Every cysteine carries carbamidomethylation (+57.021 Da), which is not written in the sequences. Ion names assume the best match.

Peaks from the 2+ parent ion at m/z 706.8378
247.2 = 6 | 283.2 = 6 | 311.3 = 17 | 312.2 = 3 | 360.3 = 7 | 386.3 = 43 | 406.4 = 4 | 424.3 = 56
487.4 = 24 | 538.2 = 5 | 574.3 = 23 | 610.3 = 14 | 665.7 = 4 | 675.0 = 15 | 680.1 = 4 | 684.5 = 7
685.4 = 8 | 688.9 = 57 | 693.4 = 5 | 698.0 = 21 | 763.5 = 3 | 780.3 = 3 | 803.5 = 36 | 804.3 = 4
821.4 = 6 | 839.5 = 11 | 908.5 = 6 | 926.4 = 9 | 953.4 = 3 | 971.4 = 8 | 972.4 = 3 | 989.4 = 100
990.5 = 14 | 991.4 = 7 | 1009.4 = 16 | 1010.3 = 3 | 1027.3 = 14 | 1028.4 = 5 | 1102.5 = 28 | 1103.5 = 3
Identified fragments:
- 989.4: y8
- 424.3: b3
- 386.3: y3
- 803.5: y7
- 1102.5: y9
- 487.4: y4
- 574.3: y5
- 698.0: p-H2O++
- 311.3: b2
- 1009.4: b8-H2O
- 610.3: b4
- 990.5: y8 M+1
- 1027.3: b8
- 839.5: b6
- 926.4: b7
- 685.4: y6-NH3
- 971.4: y8-H2O
- 684.5: y6-H2O
- 283.2: a2
- 821.4: b6-H2O
- 908.5: b7-H2O
- 1028.4: b8 M+1
- 693.4: b5-H2O
- 804.3: y7 M+1
- 406.4: b3-H2O
- 1010.3: b8-H2O M+1
- 972.4: y8-H2O M+1
- 1103.5: y9 M+1
Peptide: M(ox)YIWTQSTPNR [0.99]
Mods: oxidation on M1
Calculated monoisotopic mass: 1411.6554 Da
Precursor error: +4.0 ppm
Share of listed intensity explained: 81%
Bonds covered: 6 of 10
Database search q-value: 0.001
From protein: Extracellular metalloproteinase (M408DRAFT_93800, A0A0C3BBV4)
Neutral mass: 1411.661 Da
Stretches of unproven order: M1-Y2, T5-Q6, P9-R11

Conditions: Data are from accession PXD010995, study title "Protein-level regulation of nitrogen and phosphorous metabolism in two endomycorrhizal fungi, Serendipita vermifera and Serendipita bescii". Sample: Serendipita vermifera MAFF 305830. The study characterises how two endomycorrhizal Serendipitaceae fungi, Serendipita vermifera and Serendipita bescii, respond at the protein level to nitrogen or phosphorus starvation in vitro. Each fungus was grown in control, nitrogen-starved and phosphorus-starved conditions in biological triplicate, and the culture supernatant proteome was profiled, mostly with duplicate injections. Recorded for this sample: method: 2D LC-MS/MS, LTQ Orbitrap. Digest: trypsin. Fragment m/z values are accurate only to about 0.5.